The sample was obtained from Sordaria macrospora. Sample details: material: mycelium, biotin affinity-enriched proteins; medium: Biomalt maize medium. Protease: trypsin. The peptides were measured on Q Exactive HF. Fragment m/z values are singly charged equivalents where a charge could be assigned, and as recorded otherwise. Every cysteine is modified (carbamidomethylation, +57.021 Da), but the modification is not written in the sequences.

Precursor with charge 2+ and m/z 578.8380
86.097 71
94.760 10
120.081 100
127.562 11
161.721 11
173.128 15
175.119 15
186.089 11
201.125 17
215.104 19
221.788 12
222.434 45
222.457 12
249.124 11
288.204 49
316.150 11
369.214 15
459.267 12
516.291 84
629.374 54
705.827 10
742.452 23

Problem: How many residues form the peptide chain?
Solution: 11 residues in total.

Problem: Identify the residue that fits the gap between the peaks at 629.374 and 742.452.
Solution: The spacing of 113.078 matches leucine or isoleucine (L/I), whose residue mass is 113.084.

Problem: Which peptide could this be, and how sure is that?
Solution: VDSLLLGVGQR
ID confidence: 0.99
Alternative assignments: none

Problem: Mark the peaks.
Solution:
* 86.097 = imm. L/I
* 173.128 = internal SL-CO
* 175.119 = y1
* 186.089 = internal GQ
* 201.125 = internal SL
* 215.104 = b2
* 316.150 = internal DSL
* 459.267 = y4
* 516.291 = y5
* 629.374 = y6
* 742.452 = y7